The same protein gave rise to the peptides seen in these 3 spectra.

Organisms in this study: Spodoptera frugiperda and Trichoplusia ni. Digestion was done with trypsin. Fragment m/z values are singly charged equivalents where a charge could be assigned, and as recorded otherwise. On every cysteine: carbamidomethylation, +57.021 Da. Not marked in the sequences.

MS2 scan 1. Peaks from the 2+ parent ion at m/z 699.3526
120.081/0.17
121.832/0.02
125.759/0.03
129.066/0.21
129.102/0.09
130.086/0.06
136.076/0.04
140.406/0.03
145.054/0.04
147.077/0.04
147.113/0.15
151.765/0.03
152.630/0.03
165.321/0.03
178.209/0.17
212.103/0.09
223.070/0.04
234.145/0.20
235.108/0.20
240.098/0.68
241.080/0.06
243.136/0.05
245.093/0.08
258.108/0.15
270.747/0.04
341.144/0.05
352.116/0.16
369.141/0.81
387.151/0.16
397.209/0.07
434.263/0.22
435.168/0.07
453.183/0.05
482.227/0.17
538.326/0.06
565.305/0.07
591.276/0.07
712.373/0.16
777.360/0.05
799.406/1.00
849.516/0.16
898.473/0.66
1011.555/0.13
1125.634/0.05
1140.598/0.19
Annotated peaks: {"120.081": "imm F", "129.102": "y1-H2O", "130.086": "y1-NH3", "147.113": "y1", "234.145": "y2", "235.108": "internal SF", "240.098": "b2-H2O", "241.080": "b2-NH3", "243.136": "internal EL", "258.108": "b2", "369.141": "b3-H2O", "387.151": "b3", "434.263": "y4", "453.183": "internal SFMS", "482.227": "b4-H2O", "565.305": "y5", "712.373": "y6", "799.406": "y7", "898.473": "y8", "1011.555": "y9", "1140.598": "y10"}
Putative peptide: EQELVSFMSISK
Match confidence: 99%
Next best: none

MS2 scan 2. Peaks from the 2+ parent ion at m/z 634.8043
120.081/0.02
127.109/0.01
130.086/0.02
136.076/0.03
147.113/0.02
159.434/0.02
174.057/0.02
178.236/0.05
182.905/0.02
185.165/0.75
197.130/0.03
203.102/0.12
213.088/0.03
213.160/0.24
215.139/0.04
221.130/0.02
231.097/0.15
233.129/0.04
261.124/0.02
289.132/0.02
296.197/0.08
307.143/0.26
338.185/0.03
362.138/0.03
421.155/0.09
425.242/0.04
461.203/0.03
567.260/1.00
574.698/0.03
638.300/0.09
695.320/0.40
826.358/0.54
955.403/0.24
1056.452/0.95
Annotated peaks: {"130.086": "y1-NH3", "136.076": "imm Y", "147.113": "y1", "185.165": "a2", "197.130": "internal IT-H2O", "203.102": "internal TE-CO", "213.088": "internal TE-H2O", "213.160": "b2", "215.139": "internal IT", "231.097": "internal TE", "233.129": "internal PY-CO", "261.124": "internal PY", "289.132": "y2-H2O", "296.197": "b3-H2O", "307.143": "y2", "362.138": "internal TEM", "421.155": "internal PYC", "425.242": "b4-H2O", "567.260": "y4", "638.300": "y5", "695.320": "y6", "826.358": "y7", "955.403": "y8", "1056.452": "y9"}
Putative peptide: VITEMGAPYCK
Match confidence: 99%
Next best: none

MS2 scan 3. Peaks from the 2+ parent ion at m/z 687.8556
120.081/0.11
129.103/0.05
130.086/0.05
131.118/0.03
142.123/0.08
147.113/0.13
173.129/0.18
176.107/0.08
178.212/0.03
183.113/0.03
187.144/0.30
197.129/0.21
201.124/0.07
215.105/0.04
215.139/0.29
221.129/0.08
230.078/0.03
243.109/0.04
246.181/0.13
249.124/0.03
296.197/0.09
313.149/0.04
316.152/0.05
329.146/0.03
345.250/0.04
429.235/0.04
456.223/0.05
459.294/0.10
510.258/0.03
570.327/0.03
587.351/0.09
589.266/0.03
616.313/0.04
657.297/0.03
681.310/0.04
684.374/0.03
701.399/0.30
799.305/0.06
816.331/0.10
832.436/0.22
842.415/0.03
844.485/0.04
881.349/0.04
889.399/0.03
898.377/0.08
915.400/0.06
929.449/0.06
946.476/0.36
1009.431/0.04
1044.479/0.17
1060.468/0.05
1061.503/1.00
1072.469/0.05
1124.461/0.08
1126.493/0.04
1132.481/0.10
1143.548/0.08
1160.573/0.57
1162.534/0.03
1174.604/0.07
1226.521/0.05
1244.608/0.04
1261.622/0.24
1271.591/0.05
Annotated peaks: {"129.103": "y1-H2O", "130.086": "y1-NH3", "147.113": "y1", "173.129": "internal TV-CO", "183.113": "internal TV-H2O", "187.144": "a2", "197.129": "b2-H2O", "201.124": "internal TV", "215.105": "internal VD", "215.139": "b2", "230.078": "internal DN", "243.109": "internal NQ", "246.181": "y2", "296.197": "b3-H2O", "316.152": "internal TVD", "329.146": "internal VDN", "345.250": "y3", "429.235": "b4", "456.223": "internal NQNV", "459.294": "y4", "570.327": "y5-NH3", "587.351": "y5", "657.297": "b6-NH3", "684.374": "y6-NH3", "701.399": "y6", "832.436": "y7", "929.449": "y8-NH3", "946.476": "y8", "1044.479": "y9-NH3", "1061.503": "y9", "1143.548": "y10-NH3", "1160.573": "y10", "1261.622": "y11"}
Putative peptide: ITVDNMNQNVVK
Match confidence: 99%
Next best: none

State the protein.
alanine transaminase (LOC113498369, A0A7E5W0R8, Trichoplusia ni).

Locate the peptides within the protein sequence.
ITVDNMNQNVVK (71-82), VITEMGAPYCK (341-351), EQELVSFMSISK (352-363).

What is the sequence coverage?
covered=35; length=545 residues; coverage=6%